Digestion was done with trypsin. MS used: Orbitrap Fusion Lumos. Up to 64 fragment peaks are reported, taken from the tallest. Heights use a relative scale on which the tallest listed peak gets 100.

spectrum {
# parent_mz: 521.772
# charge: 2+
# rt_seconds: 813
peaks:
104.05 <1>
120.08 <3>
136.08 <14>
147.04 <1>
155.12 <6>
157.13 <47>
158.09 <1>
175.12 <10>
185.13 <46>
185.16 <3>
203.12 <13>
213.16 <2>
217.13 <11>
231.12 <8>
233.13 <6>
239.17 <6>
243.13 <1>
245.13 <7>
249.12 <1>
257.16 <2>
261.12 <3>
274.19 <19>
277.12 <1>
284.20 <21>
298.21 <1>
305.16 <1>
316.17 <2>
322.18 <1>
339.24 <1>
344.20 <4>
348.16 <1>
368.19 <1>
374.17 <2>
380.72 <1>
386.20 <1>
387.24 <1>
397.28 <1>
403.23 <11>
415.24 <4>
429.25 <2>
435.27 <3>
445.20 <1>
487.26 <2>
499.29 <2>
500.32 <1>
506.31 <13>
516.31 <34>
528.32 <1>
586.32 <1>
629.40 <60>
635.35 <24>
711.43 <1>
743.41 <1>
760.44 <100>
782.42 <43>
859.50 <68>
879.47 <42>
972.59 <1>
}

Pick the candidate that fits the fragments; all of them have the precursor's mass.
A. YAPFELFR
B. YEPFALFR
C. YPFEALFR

Pick C, YPFEALFR. Per candidate, the matched b and y ions number 4 for A, 5 for B and 8 for C.

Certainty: 0.99
Marked peaks: {"120.08": "F immonium", "136.08": "Y immonium", "158.09": "y1-NH3", "175.12": "y1", "233.13": "a2", "261.12": "b2", "305.16": "y2-NH3", "322.18": "y2", "348.16": "FEA internal", "374.17": "PFE internal", "435.27": "y3", "445.20": "PFEA internal", "506.31": "y4", "635.35": "y5", "782.42": "y6", "879.47": "y7"}